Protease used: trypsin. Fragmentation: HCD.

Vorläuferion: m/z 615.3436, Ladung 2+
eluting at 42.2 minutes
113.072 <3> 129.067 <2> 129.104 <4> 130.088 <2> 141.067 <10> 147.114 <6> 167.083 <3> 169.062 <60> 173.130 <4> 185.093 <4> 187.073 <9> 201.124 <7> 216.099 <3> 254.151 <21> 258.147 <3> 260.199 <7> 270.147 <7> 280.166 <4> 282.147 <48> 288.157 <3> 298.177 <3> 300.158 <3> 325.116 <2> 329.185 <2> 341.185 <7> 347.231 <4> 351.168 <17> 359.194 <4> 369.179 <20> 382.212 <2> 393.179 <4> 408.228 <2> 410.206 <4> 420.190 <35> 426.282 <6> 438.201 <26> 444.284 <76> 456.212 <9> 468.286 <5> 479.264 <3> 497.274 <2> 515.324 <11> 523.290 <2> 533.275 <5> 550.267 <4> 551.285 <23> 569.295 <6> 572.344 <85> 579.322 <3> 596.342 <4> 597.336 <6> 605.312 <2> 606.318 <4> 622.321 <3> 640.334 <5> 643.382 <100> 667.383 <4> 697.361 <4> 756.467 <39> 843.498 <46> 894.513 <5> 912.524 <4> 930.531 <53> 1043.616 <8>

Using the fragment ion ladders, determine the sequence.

The 2+ precursor at m/z 615.3436 corresponds to a neutral mass of 1228.673 Da.

The y-ion series, read from the C-terminus, with a start of 19.018 (water plus a proton):
y1 147.114: +128.096 = K
y2 260.199: +113.085 = L/I
y3 347.231: +87.032 = S
y4 444.284: +97.053 = P
y5 515.324: +71.040 = A
y6 572.344: +57.020 = G
y7 643.382: +71.038 = A
y8 756.467: +113.085 = L/I
y9 843.498: +87.031 = S
y10 930.531: +87.033 = S
y11 1043.616: +113.085 = L/I
Delta mass, final y ion to intact peptide (MH+): 186.06 = a gap, perhaps W, or A + D, or E + G

For the b series, read from the N-terminus and start from a proton (1.007):
b? 187.073: +186.066 = a gap, perhaps W, or A + D, or E + G
b? 300.158: +113.085 = L/I

Putting the steps together: [gap 186.066]LSSLAGAPSLK. This is not a full sequence. Mass does not tell L from I, so L stands for either.

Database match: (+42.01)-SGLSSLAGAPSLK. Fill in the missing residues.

The gap of 186.066 is (+42.01)-SG, calculated 186.064.
The peptide's calculated mass is 1228.666 Da.

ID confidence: 0.99
Marked peaks: 129.067 = internal AG, 129.104 = y1-H2O+, 130.088 = y1-NH3+, 147.114 = y1+, 167.083 = internal PS-H2O, 169.062 = b2-H2O+, 173.130 = internal LS-CO, 185.093 = internal PS, 187.073 = b2+, 201.124 = internal LS, 258.147 = internal GLS, 260.199 = y2+, 270.147 = internal LSS-H2O, 280.166 = internal PSL-H2O, 282.147 = b3-H2O+, 288.157 = internal LSS, 298.177 = internal PSL, 300.158 = b3+, 329.185 = internal SLAG, 347.231 = y3+, 359.194 = internal SSLA, 369.179 = b4-H2O+, 444.284 = y4+, 456.212 = b5-H2O+, 515.324 = y5+, 569.295 = b6-H2O+, 572.344 = y6+, 640.334 = b7-H2O+, 643.382 = y7+, 697.361 = b8-H2O+, 756.467 = y8+, 843.498 = y9+, 912.524 = y10-H2O+, 930.531 = y10+, 1043.616 = y11+